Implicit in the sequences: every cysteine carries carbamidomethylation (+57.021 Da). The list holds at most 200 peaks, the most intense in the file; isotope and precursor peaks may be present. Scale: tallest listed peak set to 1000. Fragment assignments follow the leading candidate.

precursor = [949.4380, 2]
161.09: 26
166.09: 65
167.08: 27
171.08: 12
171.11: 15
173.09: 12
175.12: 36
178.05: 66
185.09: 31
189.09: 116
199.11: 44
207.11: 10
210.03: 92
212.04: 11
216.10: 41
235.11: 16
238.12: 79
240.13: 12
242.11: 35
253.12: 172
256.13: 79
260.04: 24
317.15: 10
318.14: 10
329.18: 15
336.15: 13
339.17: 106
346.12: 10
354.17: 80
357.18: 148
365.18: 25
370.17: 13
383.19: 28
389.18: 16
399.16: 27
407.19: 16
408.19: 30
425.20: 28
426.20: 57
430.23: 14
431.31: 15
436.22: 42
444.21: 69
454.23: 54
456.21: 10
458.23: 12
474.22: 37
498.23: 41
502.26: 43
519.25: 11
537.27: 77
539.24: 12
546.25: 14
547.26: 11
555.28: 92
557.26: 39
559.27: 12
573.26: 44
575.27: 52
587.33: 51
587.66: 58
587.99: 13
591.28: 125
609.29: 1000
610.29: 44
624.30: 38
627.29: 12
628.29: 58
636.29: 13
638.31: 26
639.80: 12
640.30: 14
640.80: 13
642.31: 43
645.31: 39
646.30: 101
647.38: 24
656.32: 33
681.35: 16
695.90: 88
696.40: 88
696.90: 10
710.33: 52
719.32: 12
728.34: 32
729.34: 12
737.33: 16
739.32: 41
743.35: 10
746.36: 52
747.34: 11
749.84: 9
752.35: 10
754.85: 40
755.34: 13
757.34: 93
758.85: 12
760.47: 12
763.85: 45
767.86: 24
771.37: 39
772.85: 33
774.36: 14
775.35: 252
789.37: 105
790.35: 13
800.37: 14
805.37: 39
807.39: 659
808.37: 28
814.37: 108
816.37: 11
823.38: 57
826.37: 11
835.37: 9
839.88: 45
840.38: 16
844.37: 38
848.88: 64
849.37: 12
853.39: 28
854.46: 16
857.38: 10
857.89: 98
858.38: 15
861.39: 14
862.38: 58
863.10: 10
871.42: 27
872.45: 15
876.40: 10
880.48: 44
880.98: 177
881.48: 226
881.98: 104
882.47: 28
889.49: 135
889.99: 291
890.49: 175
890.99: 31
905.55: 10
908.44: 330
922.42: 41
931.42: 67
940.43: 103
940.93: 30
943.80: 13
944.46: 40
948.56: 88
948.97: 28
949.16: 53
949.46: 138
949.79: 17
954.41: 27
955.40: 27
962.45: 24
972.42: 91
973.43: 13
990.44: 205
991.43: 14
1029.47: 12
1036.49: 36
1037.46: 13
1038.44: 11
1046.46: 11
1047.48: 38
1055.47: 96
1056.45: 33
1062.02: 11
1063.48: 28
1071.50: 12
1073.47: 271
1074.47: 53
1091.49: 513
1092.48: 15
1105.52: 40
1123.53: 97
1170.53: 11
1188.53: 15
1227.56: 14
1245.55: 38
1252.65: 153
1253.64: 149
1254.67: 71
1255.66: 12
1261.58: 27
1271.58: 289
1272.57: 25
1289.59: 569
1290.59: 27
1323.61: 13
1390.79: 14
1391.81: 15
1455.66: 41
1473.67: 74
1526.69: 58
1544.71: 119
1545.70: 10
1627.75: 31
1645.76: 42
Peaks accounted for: 166.09 is y1, 167.08 is internal-PS-H2O, 171.11 is internal-TP-CO, 173.09 is internal-TA, 185.09 is internal-PS, 189.09 is a2, 199.11 is internal-TP, 216.10 is internal-SQ, 235.11 is y2-H2O, 238.12 is internal-PSA-H2O, 253.12 is y2, 256.13 is internal-PSA, 336.15 is y3-H2O, 346.12 is b3, 354.17 is y3, 357.18 is internal-TPSA, 383.19 is internal-PTPS, 407.19 is y4-H2O, 425.20 is y4, 430.23 is internal-EKTA, 444.21 is internal-PSATS, 454.23 is internal-PTPSA, 456.21 is b4-H2O, 474.22 is b4, 546.25 is b10²⁺, 555.28 is internal-PTPSAT, 557.26 is b5-H2O, 575.27 is b5, 591.28 is y6-H2O, 609.29 is y6, 610.29 is y6 iso1, 628.29 is b6-H2O, 636.29 is b12-H2O²⁺, 646.30 is b6, 710.33 is y7, 728.34 is b14-H2O²⁺, 737.33 is b14²⁺, 757.34 is b7-H2O, 763.85 is b15-H2O²⁺, 767.86 is y15-H2O²⁺, 772.85 is b15²⁺, 775.35 is b7, 789.37 is y8-H2O, 807.39 is y8, 814.37 is b16-H2O²⁺, 823.38 is b16²⁺, 844.37 is b8-H2O, 857.89 is b17-H2O²⁺, 858.38 is b17-H2O²⁺ iso1, 862.38 is b8, 876.40 is y17-NH3²⁺, 908.44 is y9, 940.43 is p-H2O²⁺, 940.93 is p-H2O²⁺ iso1, 972.42 is b9-H2O, 973.43 is b9-H2O iso1, 990.44 is b9, 1036.49 is y10, 1073.47 is b10-H2O, 1074.47 is b10-H2O iso1, 1091.49 is b10, 1105.52 is y11-H2O, 1123.53 is y11, 1170.53 is b11-H2O, 1188.53 is b11, 1271.58 is b12-H2O, 1289.59 is b12, 1290.59 is b12 iso1, 1323.61 is y13, 1455.66 is b14-H2O, 1473.67 is b14, 1526.69 is b15-H2O, 1544.71 is b15, 1627.75 is b16-H2O, 1645.76 is b16
Hits:
- ESEKTAESQTPTPSATSF 0.99
Matched intensity: 61%
Bond coverage: 14 of 17
Termini: one end was not made by the enzyme
Residues whose order the peaks leave open: E1-E3, P13-S14

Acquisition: Species of origin: Homo sapiens. Sample details: strain: HEK-293T; material: cells. Proteolytic enzyme: trypsin. The instrument in this experiment was Q Exactive; ions were fragmented by HCD.